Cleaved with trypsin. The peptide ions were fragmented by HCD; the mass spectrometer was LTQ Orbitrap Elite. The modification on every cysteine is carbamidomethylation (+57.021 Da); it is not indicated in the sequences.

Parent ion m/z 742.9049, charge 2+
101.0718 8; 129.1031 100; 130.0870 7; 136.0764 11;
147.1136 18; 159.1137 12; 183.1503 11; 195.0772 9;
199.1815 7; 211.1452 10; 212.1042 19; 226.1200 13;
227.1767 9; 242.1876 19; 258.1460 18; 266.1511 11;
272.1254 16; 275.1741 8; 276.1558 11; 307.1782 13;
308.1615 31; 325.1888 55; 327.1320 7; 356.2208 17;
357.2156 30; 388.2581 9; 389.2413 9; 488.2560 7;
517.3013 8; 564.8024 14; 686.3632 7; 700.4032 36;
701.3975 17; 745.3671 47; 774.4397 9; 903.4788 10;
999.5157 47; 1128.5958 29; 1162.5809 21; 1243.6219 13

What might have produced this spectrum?
LKDPQESAQVIEK
P(correct): 99%

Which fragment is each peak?
147.1136 -> y1, 276.1558 -> y2, 389.2413 -> y3, 774.4397 -> y7, 903.4788 -> y8, 1128.5958 -> y10, 564.8024 -> y10^2, 1243.6219 -> y11, 686.3632 -> y12^2, 242.1876 -> b2, 357.2156 -> b3, 129.1031 -> y1-H2O, 130.0870 -> y1-NH3, 258.1460 -> y2-H2O, 101.0718 -> imm. Q
Apparently also in the isolation window: NPIYPSDPNDVKK (2+), giving 212.1042 -> b2, 325.1888 -> b3, 488.2560 -> b4, 700.4032 -> y6, 999.5157 -> y9, 1162.5809 -> y10